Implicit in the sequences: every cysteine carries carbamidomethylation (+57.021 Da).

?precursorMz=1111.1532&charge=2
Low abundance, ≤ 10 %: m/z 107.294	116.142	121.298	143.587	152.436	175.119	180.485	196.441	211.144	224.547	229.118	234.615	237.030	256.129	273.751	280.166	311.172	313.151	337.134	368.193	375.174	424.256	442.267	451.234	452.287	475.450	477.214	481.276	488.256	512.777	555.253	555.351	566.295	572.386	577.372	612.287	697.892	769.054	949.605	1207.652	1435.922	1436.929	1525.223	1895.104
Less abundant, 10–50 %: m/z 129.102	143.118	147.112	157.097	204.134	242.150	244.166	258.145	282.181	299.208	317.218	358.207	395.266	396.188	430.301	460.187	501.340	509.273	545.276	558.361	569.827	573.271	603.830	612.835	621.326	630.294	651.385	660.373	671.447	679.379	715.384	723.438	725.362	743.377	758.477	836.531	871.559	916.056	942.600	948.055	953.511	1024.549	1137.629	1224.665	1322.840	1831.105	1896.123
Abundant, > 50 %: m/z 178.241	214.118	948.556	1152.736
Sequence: GVGIPGTGM[+15.9949]IGLPIAISLGALIGK
Confidence: very strong
Elemental formula: C101H177N25O28S
Precursor error: +0.1 ppm
Bond coverage: 18 of 23
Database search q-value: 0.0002
Precursor neutral mass: 2220.292 Da
Specificity: one end was not made by the enzyme
Peak assignments: {"129.10": "a2", "147.11": "y1", "157.10": "b2", "204.13": "y2", "214.12": "b3", "242.15": "internal-LGA", "256.13": "internal-PGT", "258.15": "internal-SLG", "282.18": "internal-PIA", "299.21": "y3-H2O", "313.15": "internal-PGTG", "317.22": "y3", "395.27": "internal-LPIA", "424.26": "b5", "430.30": "y4", "460.19": "internal-PGTGM[+15.9949]", "481.28": "b6", "501.34": "y5", "558.36": "y6", "573.27": "internal-PGTGM[+15.9949]I", "671.45": "y7", "758.48": "y8", "871.56": "y9", "916.06": "y20-CH4SO++", "942.60": "y10", "948.06": "y20++", "948.56": "y20++ isotope", "1152.74": "y12", "1322.84": "y14", "1435.92": "y15", "1436.93": "y15 isotope", "1831.11": "y20-CH4SO", "1895.10": "y20", "1896.12": "y20 isotope"}

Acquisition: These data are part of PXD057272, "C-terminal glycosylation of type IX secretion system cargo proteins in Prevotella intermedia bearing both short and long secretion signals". This sample is of Prevotella intermedia ATCC 25611 = DSM 20706 origin. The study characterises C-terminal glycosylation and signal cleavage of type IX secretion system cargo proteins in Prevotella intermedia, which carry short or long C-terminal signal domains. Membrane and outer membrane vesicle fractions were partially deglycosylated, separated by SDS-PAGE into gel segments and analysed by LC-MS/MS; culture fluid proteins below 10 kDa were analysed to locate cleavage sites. Conditions of this sample: strain: ATCC 25611; medium: brain-heart infusion and tryptic soy broth with hemin, vitamin K and cysteine; time: 24 h growth. Digest: trypsin. Spectra from Orbitrap Fusion Lumos.